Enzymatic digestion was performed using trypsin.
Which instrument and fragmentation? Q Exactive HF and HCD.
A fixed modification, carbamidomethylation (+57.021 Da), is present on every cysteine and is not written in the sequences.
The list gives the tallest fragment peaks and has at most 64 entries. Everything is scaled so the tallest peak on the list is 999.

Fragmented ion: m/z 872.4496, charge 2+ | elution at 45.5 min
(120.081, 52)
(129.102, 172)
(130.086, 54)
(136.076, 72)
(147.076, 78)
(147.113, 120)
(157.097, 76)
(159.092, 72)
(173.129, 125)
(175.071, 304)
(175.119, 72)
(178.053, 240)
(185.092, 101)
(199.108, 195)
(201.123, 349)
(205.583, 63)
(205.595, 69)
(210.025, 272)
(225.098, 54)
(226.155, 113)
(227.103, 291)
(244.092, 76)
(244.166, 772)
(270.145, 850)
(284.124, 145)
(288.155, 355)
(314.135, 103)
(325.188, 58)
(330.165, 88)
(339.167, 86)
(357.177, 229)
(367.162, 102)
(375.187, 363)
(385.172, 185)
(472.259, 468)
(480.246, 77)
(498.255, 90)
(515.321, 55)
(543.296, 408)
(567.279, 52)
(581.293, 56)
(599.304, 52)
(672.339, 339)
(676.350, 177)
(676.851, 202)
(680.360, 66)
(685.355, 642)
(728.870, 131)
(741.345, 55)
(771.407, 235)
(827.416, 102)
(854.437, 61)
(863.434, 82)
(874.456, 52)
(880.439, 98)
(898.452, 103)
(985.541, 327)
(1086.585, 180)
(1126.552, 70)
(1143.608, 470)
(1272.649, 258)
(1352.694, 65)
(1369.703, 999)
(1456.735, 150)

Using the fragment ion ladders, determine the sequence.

Precursor m/z = 872.4496, charge = 2+, neutral mass = 1742.885 Da.

y-ion ladder, read starting at the C-terminus, from H2O plus a proton (19.018):
y1 147.113: +128.095 = K
y2 244.166: +97.053 = P
y4 472.259: +228.093 = a gap (could be D + L/I, or E + V, or M + P, or N + N, in either order)
y5 543.296: +71.037 = A
y6 672.339: +129.043 = E
y7 771.407: +99.068 = V
y9 985.541: +214.134 = a gap (could be L/I + T, in either order)
y10 1086.585: +101.044 = T
y11 1143.608: +57.023 = G
y? 1456.735: +313.127 = a stretch of undetermined residues
Last y -> MH+ (whole peptide): 287.16 = a gap (could be M + R, in either order)

b series (read from the N-terminus; start 1.007, a proton):
b2 175.071: +174.064 = perhaps S + S
b3 288.155: +113.084 = L/I
b4 375.187: +87.032 = S

Between the cleavages of b 375.187 and y 1143.608, by the precursor mass: 226.10 = a gap (could be E + P, in either order)

Reading, N- to C-terminus: <gap 174.064>LS<gap 226.10>GT<gap 214.134>VEA<gap 228.093>PK (unresolved stretches are given as masses). Read L as L or I.

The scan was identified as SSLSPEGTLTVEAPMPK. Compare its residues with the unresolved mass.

The gap of 174.064 is SS, calculated 174.064.
The gap of 226.10 is PE, calculated 226.095.
The gap of 214.134 is LT, calculated 214.132.
The gap of 228.093 is PM, calculated 228.093.
Peptide mass: 1742.876 Da (calculated).

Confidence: 99%
Labelled peaks:
- 129.102: y1-H2O
- 130.086: y1-NH3
- 147.076: a2
- 147.113: y1
- 157.097: internal-SP-CO
- 173.129: internal-SL-CO
- 175.071: b2
- 185.092: internal-SP
- 199.108: internal-PE-CO
- 201.123: internal-SL
- 226.155: y2-H2O
- 227.103: internal-PE
- 244.166: y2
- 270.145: b3-H2O
- 284.124: internal-PEG
- 288.155: b3
- 314.135: internal-SPE
- 330.165: internal-TVE
- 357.177: b4-H2O
- 375.187: b4
- 385.172: internal-PEGT
- 472.259: y4
- 498.255: internal-PEGTL
- 543.296: y5
- 599.304: internal-PEGTLT
- 672.339: y6
- 676.350: y13-H2O^2
- 676.851: y13-H2O^2+i
- 685.355: y13^2
- 728.870: y14^2
- 741.345: b8-H2O
- 771.407: y7
- 863.434: precursor-H2O^2
- 985.541: y9
- 1086.585: y10
- 1143.608: y11
- 1456.735: y14